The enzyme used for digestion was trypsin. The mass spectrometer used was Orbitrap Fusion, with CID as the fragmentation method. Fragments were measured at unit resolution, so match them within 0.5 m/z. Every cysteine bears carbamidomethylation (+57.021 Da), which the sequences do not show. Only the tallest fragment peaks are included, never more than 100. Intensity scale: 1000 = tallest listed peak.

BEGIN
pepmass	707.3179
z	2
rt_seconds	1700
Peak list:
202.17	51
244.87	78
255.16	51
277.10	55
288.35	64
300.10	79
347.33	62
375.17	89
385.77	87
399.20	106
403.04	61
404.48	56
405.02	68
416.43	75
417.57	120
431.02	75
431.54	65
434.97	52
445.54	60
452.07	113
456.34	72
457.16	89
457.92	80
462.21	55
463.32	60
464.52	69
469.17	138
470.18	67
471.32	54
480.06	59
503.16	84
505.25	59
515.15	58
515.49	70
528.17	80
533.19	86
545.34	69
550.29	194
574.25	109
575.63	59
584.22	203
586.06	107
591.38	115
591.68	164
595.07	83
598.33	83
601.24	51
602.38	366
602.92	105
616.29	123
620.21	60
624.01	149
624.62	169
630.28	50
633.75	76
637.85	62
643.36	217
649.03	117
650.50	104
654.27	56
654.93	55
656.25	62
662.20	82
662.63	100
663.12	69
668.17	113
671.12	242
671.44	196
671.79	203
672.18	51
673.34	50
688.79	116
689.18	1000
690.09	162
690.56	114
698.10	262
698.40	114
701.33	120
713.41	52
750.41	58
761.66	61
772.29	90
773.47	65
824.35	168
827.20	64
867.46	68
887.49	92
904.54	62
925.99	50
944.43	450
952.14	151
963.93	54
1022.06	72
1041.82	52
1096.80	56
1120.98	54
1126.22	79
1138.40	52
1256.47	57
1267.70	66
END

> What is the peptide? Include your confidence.
* APDDAGGGGGGGGAELR - 99%

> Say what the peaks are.
y2 288.35 | b4 399.20 | b5-H2O 452.07 | y5 545.34 | b7 584.22 | y6 602.38 | y16++ 671.79 | y11 887.49 | y12 944.43

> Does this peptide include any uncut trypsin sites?
The peptide contains none.

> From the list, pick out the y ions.
y2, y5, y6, y11, y12 and y16.

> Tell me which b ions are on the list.
b4 and b7.